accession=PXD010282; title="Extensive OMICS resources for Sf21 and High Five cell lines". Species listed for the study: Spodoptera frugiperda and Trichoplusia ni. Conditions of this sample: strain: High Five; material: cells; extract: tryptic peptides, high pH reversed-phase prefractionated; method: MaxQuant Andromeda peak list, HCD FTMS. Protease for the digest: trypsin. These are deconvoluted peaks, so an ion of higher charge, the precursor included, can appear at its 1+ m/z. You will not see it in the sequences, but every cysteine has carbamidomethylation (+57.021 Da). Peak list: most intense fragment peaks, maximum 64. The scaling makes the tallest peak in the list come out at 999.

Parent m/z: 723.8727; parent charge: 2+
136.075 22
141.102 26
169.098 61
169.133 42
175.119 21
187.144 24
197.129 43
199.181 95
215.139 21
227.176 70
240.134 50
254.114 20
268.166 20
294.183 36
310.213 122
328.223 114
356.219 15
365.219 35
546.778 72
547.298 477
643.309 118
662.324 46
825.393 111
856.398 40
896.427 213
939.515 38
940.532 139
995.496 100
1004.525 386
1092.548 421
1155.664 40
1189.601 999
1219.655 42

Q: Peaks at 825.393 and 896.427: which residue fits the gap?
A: The residue matching the gap of 71.034 is alanine (A), residue mass 71.037.

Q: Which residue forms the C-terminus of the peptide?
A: Arginine (R).

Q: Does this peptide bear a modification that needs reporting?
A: Modifications to report: none.

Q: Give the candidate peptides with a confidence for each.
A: VSAPPVAYDPFAGR [99%]

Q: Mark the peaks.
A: 1189.601 (y11+), 547.298 (y5+), 1092.548 (y10+), 896.427 (y8+), 643.309 (internal PPVAYD), 825.393 (y7+), 995.496 (y9+), 546.778 (y10++), 169.098 (b2-H2O+), 240.134 (b3-H2O+), 662.324 (y6+), 197.129 (internal PV), 169.133 (internal PV-CO), 294.183 (internal PPV), 365.219 (internal APPV), 136.075 (imm Y), 175.119 (y1+), 268.166 (internal PVA)